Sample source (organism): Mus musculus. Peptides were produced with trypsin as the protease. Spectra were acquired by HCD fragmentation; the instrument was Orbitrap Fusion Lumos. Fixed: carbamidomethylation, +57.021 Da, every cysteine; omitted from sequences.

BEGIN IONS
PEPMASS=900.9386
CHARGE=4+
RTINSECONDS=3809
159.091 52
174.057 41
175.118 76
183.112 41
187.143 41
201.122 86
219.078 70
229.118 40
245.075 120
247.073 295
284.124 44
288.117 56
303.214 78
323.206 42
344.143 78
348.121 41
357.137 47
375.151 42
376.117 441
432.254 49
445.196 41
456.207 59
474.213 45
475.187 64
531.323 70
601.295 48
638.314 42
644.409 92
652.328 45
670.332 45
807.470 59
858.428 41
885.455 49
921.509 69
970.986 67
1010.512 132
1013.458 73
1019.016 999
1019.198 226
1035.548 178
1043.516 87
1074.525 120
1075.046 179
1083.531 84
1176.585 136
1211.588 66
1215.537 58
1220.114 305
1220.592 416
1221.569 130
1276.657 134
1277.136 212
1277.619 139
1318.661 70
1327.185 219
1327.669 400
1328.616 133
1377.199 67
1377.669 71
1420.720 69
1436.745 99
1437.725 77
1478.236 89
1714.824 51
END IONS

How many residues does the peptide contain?
Number of residues: 32.

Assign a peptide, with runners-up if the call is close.
MDEVTADSVTLSWEPPKYDGGSSINNYIVEKR, probability 0.99

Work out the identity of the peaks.
175.12	y1 +R
303.21	y2 +K
432.25	y3 +E
531.32	y4 +V
644.41	y5 +I
807.47	y6 +Y
921.51	y7 +N
1035.55	y8 +N
1436.75	y13
1714.82	y15 +YD
1019.02	y18²⁺ +PPK
1083.53	y19²⁺ +E
1176.59	y20²⁺ +W
1220.11	y21²⁺ +S
1276.66	y22²⁺ +L
1327.19	y23²⁺ +T
247.07	b2 +MD
376.12	b3 +E
475.19	b4 +V
1010.51	y18-NH3²⁺
1074.53	y19-H2O²⁺
1075.05	y19-NH3²⁺
1211.59	y21-NH3²⁺
1318.66	y23-NH3²⁺
219.08	a2
348.12	a3
183.11	internal-VT-H2O
201.12	internal-VT
229.12	internal-EV
245.08	internal-DE
288.12	internal-TAD
323.21	internal-PPK
344.14	internal-DEV
375.15	internal-TADS
601.30	internal-PPKYD
159.09	immonium W

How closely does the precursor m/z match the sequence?
The expected m/z is 900.9345, making the error +4.5 ppm.

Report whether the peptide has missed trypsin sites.
The count is 2, after K17 and K31.